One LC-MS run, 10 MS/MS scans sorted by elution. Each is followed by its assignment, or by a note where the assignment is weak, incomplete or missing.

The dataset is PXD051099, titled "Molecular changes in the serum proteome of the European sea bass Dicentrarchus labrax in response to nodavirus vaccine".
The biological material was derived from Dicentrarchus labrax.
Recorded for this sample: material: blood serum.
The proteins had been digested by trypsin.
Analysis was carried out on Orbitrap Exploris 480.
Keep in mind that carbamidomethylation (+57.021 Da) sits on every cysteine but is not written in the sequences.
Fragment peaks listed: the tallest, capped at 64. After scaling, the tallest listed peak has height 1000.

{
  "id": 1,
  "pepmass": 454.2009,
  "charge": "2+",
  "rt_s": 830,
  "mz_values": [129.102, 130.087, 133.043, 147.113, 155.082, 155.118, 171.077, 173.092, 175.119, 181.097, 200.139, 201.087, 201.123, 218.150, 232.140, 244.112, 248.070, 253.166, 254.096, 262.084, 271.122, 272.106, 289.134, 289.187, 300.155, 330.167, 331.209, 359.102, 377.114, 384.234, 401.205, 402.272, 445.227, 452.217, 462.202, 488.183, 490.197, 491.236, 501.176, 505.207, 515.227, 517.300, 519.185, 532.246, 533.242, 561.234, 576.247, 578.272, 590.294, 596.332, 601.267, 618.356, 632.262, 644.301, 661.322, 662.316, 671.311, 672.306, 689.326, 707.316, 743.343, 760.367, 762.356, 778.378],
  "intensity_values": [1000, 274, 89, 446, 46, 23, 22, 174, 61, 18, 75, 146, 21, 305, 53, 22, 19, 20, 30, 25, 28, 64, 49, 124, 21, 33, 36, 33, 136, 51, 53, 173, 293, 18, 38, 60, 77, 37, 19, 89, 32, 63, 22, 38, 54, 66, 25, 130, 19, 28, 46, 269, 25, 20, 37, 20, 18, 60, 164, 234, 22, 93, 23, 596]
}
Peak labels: 707.316 = y6 | 173.092 = a2 | 201.087 = b2 | 578.272 = y5 | 133.043 = C(cam) immonium | 175.119 = y1 | 232.140 = y2 | 491.236 = y4 | 331.209 = y3
First choice: AEESCVGR
Certainty: 90%
Formula: C34H58N12O15S | Monoisotopic mass: 906.3865 Da | Matched intensity: 15% | Precursor neutral mass: 906.387 Da

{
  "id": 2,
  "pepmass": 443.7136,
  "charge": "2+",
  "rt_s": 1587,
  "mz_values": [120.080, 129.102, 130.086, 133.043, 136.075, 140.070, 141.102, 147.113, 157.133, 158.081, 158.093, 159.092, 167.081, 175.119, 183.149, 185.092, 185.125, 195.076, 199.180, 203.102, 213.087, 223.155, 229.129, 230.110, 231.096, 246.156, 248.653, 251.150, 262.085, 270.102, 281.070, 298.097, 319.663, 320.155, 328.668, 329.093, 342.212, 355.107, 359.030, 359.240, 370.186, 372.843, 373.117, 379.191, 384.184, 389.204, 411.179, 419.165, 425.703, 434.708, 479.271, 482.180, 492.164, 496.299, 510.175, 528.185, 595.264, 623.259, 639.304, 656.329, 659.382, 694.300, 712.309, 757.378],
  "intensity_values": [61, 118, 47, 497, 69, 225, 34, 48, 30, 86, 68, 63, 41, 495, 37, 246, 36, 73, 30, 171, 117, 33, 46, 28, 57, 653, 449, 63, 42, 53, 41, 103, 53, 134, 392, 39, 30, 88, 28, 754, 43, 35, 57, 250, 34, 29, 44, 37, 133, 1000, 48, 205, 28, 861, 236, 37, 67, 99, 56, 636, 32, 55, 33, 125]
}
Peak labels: 434.708 = p-H2O++ | 496.299 = y4 | 359.240 = y3 | 246.156 = y2 | 656.329 = y5 | 133.043 = C(cam) immonium | 175.119 = y1 | 248.653 = y4++ | 328.668 = y5++ | 379.191 = y6++ | 510.175 = b4-H2O | 203.102 = a2 | 320.155 = y5-NH3++ | 757.378 = y6 | 213.087 = b2-H2O | 298.097 = int. CH | 623.259 = b5-H2O | 158.093 = y1-NH3 | 251.150 = int. HL | 373.117 = b3-H2O | 231.096 = b2 | 639.304 = y5-NH3 | 694.300 = b6-H2O | 270.102 = int. CH-CO | 479.271 = y4-NH3 | 229.129 = y2-NH3 | 411.179 = int. CHL | 370.186 = y6-H2O++ | 262.085 = int. TC | 528.185 = b4 | 223.155 = int. HL-CO | 712.309 = b6 | 342.212 = y3-NH3
First choice: ETCHLAR
Certainty: 99%
Formula: C35H59N13O12S | Monoisotopic mass: 885.4127 Da | Matched intensity: 78% | Precursor neutral mass: 885.413 Da

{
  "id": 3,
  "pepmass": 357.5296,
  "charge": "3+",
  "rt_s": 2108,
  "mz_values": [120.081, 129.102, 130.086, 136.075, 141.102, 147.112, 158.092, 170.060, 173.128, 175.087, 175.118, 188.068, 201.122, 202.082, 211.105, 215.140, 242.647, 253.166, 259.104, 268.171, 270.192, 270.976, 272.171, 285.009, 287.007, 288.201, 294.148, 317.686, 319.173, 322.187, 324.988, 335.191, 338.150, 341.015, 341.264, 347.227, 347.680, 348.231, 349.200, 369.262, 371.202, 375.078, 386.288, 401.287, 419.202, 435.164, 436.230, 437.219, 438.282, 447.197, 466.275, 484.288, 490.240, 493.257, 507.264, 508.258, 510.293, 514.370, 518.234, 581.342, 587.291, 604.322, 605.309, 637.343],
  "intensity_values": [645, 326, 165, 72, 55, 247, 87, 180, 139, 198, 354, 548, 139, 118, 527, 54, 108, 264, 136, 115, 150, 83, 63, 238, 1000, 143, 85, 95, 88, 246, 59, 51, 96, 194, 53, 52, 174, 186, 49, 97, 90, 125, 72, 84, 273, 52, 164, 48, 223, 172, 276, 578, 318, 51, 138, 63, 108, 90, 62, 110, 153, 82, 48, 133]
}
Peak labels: 120.081 = F immonium | 484.288 = b4 | 175.118 = y1 | 490.240 = y4 | 466.275 = b4-H2O | 419.202 = y3 | 253.166 = b2-NH3 | 322.187 = y2 | 587.291 = y5 | 270.192 = b2 | 581.342 = b5 | 242.647 = b4++ | 369.262 = b3 | 317.686 = b6-H2O++ | 371.202 = int. RVD | 158.092 = y1-NH3 | 294.148 = y5++ | 341.264 = a3
First choice: LRVDPAN(-nh3)FR
Certainty: 45%
Next best: something else (55%)
Precursor neutral mass: 1069.567 Da

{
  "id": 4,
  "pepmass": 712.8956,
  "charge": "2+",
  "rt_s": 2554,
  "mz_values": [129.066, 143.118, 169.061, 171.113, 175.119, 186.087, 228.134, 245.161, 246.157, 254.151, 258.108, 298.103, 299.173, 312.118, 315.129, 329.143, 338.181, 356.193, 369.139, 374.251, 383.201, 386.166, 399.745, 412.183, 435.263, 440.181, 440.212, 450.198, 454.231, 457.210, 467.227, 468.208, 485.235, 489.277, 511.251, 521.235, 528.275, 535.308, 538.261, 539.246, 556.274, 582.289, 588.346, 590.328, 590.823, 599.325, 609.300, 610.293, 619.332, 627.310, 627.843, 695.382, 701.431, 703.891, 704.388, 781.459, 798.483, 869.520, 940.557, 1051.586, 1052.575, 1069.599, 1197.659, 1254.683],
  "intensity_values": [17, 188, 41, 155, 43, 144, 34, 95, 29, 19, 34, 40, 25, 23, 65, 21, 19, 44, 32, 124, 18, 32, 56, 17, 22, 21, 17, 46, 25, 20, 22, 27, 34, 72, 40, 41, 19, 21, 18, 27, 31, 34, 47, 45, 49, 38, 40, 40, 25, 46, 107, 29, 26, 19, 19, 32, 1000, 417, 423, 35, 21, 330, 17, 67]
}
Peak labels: 798.483 = y7 | 940.557 = y9 | 869.520 = y8 | 1069.599 = y10 | 143.118 = a2 | 171.113 = b2 | 186.087 = int. GQ | 374.251 = y3 | 627.843 = y12++ | 489.277 = y4 | 1254.683 = y12 | 315.129 = int. GQE | 399.745 = y7++ | 590.823 = y11-NH3++ | 588.346 = y5 | 627.310 = b7 | 590.328 = b12++ | 356.193 = b4 | 175.119 = y1 | 609.300 = b7-H2O | 1051.586 = y10-H2O | 485.235 = b5 | 228.134 = b3 | 258.108 = int. QE | 386.166 = int. GQEA | 781.459 = y7-NH3 | 556.274 = b6 | 246.157 = y2 | 468.208 = b5-NH3 | 539.246 = b6-NH3 | 701.431 = y6 | 619.332 = y12-NH3++ | 299.173 = int. LGQ | 435.263 = y8++ | 467.227 = b5-H2O | 329.143 = int. QEA | 535.308 = y10++ | 1052.575 = y10-NH3 | 338.181 = b4-H2O | 528.275 = a6 | 704.388 = p-NH3++ | 703.891 = p-H2O++ | 538.261 = b6-H2O | 1197.659 = y11
First choice: GLGQEAAPLVDKAR
Certainty: 99%
Formula: C61H105N19O20 | Monoisotopic mass: 1423.7783 Da | Matched intensity: 86% | Precursor neutral mass: 1423.777 Da

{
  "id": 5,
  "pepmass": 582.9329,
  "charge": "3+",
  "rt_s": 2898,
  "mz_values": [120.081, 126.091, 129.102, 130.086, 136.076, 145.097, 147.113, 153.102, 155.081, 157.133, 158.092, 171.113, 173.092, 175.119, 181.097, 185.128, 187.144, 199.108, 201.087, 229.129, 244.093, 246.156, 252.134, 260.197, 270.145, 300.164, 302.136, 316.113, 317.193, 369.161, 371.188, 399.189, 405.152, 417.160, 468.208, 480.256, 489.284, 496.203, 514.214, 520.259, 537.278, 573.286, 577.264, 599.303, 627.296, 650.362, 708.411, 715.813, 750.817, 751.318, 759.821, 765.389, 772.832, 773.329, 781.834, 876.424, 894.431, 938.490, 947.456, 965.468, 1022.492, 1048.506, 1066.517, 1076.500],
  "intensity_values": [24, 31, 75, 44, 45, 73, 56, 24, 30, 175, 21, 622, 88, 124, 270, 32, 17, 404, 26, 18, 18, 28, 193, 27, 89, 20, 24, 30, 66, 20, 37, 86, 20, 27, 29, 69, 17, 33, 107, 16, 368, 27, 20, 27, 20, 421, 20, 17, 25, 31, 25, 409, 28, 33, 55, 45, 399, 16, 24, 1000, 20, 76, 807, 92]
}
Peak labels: 157.133 = a2 | 129.102 = y1-H2O | 147.113 = y1 | 781.834 = y12++ | 136.076 = Y immonium | 130.086 = y1-NH3 | 773.329 = y12-NH3++ | 185.128 = b2 | 772.832 = y12-H2O++ | 260.197 = y2 | 577.264 = p-NH3+++ | 715.813 = y11-NH3++ | 938.490 = y7
First choice: ALDQLDDTEYRELK, carrying a calcium ion in place of two protons (+37.947 Da) at an undetermined site
Certainty: 40%
Next best: something else (60%)
Precursor neutral mass: 1745.777 Da

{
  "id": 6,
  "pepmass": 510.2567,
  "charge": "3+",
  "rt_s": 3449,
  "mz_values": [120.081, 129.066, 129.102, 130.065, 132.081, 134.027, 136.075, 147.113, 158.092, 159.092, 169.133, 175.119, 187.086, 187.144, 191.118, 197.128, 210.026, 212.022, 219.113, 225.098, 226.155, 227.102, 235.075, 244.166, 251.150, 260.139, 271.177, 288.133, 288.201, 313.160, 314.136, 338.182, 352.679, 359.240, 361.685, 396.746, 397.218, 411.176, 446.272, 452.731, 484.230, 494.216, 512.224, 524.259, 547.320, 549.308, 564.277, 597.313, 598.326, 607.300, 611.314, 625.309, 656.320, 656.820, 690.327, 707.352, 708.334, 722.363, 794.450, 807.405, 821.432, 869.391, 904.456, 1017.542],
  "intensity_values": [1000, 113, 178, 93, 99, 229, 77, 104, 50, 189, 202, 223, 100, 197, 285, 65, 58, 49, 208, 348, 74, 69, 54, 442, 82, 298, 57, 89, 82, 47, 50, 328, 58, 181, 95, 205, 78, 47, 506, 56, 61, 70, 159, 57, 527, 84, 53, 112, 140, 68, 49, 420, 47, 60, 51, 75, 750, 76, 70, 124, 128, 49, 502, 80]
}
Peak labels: none
First choice: unidentified
Precursor neutral mass: 1527.748 Da

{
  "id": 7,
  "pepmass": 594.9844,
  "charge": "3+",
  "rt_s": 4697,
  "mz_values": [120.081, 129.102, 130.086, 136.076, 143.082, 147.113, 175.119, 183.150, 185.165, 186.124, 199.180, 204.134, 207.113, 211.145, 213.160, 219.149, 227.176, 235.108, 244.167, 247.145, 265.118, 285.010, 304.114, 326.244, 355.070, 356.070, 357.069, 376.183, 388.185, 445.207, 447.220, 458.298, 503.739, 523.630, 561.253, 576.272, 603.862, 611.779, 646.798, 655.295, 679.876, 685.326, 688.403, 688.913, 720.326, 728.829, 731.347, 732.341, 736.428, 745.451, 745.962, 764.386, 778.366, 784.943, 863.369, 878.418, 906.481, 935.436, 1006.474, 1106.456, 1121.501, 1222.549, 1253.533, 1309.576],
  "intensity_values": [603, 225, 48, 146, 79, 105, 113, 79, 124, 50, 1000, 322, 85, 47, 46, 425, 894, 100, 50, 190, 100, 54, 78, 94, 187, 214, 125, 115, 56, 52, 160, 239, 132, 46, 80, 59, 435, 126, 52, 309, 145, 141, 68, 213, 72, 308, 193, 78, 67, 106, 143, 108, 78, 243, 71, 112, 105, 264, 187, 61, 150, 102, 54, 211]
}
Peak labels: 458.298 = y4 | 129.102 = y1-H2O | 136.076 = Y immonium | 376.183 = b3-NH3 | 764.386 = b6 | 147.113 = y1 | 906.481 = y8 | 688.403 = y6 | 130.086 = y1-NH3
First choice: YKTEQ(deam)LISMMVPITK
Certainty: 65%
Next best: something else (35%)
Precursor neutral mass: 1781.931 Da

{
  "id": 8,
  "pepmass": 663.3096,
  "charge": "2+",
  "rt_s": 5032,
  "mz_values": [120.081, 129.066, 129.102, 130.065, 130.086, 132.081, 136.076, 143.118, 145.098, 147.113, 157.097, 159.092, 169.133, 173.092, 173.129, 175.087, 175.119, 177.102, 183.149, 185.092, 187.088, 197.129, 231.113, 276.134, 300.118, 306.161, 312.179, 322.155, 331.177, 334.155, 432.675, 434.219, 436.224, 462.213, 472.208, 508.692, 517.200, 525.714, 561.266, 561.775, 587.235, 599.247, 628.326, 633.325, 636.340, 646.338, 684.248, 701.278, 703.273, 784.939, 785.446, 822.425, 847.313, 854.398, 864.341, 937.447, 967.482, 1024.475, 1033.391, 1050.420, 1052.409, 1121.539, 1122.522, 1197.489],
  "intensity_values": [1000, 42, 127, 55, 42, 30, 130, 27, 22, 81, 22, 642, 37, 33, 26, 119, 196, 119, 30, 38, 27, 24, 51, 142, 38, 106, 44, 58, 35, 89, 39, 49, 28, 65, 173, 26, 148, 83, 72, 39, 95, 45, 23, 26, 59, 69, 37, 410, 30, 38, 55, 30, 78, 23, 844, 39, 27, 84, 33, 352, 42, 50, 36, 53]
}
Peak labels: 120.081 = F immonium | 159.092 = W immonium | 129.102 = y1-H2O | 177.102 = a2 | 1024.475 = y8 | 147.113 = y1 | 561.266 = y9++ | 636.340 = y5 | 1121.539 = y9 | 130.086 = y1-NH3 | 937.447 = y7 | 331.177 = y2-H2O | 822.425 = y6 | 436.224 = y3 | 187.088 = b2-H2O
First choice: GFPSDWSLSW(ox)K
Certainty: 75%
Next best: something else (25%)
Precursor neutral mass: 1324.605 Da

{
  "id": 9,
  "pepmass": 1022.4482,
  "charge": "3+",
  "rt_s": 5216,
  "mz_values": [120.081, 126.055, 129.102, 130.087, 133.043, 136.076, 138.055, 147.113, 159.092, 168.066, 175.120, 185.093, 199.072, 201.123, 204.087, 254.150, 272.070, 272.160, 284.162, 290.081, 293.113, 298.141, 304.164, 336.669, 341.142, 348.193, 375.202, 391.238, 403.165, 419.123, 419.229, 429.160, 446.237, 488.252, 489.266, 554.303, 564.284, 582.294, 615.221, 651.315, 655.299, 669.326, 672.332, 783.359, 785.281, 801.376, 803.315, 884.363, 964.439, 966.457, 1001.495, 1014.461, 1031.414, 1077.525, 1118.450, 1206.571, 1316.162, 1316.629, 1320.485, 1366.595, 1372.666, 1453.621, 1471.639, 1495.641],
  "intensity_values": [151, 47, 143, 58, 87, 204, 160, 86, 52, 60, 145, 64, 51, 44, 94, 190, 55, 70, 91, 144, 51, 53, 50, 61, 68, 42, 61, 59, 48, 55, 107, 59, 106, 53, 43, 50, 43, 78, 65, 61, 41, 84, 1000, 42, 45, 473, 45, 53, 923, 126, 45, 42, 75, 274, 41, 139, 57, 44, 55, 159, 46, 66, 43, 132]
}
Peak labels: 672.332 = y6 | 964.439 = y8 | 801.376 = y7 | 1077.525 = y9 | 136.076 = Y immonium | 254.150 = b3-H2O | 1366.595 = y11 | 120.081 = F immonium | 175.120 = y1 | 290.081 = int. EC | 1206.571 = y10 | 1495.641 = y12 | 419.229 = b4 | 446.237 = y4 | 133.043 = C(cam) immonium | 669.326 = b6 | 582.294 = b5 | 272.160 = b3 | 1453.621 = b14-H2O | 185.093 = int. SP | 375.202 = y3 | 336.669 = y6++ | 651.315 = b6-H2O | 391.238 = a4 | 429.160 = int. PTN(deam)D | 272.070 = int. EC-H2O | 419.123 = int. ECE | 298.141 = int. PEA | 293.113 = int. YE | 304.164 = y2 | 403.165 = int. CEI | 201.123 = int. SL | 564.284 = b5-H2O | 1471.639 = b14 | 348.193 = int. SLF | 783.359 = y7-H2O | 655.299 = y6-NH3
First choice: ASLFYSPTN(deam)DADTSVECEIYEPEAAER
Certainty: 55%
Next best: ASLFYSPTNDADTSVECEIYEPEAAER at M+1 (35%)
The extra dalton could be deamidation or an isotope peak.
Precursor neutral mass: 3064.323 Da

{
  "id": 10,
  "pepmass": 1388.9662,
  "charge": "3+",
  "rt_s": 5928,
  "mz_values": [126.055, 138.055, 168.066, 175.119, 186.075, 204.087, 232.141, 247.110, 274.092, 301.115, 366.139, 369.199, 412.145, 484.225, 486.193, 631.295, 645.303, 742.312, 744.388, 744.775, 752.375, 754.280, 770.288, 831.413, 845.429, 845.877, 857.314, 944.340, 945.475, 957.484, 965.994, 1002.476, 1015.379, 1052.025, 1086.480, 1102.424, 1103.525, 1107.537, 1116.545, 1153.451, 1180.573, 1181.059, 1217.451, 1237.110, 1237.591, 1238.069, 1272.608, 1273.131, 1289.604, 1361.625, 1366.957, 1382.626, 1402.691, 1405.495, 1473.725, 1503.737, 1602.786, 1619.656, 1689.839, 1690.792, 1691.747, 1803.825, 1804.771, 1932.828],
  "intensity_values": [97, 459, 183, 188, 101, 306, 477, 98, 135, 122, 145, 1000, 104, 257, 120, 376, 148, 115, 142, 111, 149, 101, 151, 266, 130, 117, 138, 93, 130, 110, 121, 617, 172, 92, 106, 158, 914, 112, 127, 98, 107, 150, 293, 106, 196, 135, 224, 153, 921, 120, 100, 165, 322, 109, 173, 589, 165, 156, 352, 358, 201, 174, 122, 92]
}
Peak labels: 369.199 = y3 | 1289.604 = y11 | 1103.525 = y10 | 1002.476 = y9 | 1503.737 = y13 | 232.141 = y2 | 631.295 = y5 | 1689.839 = y15 | 1402.691 = y12 | 1217.451 = b11 | 831.413 = y7 | 484.225 = y4 | 175.119 = y1 | 1473.725 = y27++ | 1015.379 = b9 | 1382.626 = p-NH3+++ | 1602.786 = y14 | 1102.424 = b10 | 1619.656 = b15 | 770.288 = b6 | 752.375 = y13++ | 645.303 = y11++ | 744.388 = y6 | 857.314 = b7 | 845.429 = y15++ | 301.115 = int. QGD | 965.994 = y17++ | 486.193 = b4 | 1107.537 = y20-NH3++ | 744.775 = b14-H2O++ | 957.484 = y17-NH3++ | 1405.495 = b13 | 1180.573 = y21++ | 1237.110 = y22++ | 1153.451 = b11-CH4SO | 944.340 = b8 | 1932.828 = b18 | 1052.025 = y19++
First choice: DNQQM(ox)HSSASN(deam)GMTLALEQGDQLSVTLWTGNSIFDHGR at M+2
Certainty: 90%
Formula: C173H268N52O64S2 | Monoisotopic mass: 4161.8756 Da | Matched intensity: 70% | Precursor neutral mass: 4163.877 Da (M+2 peak)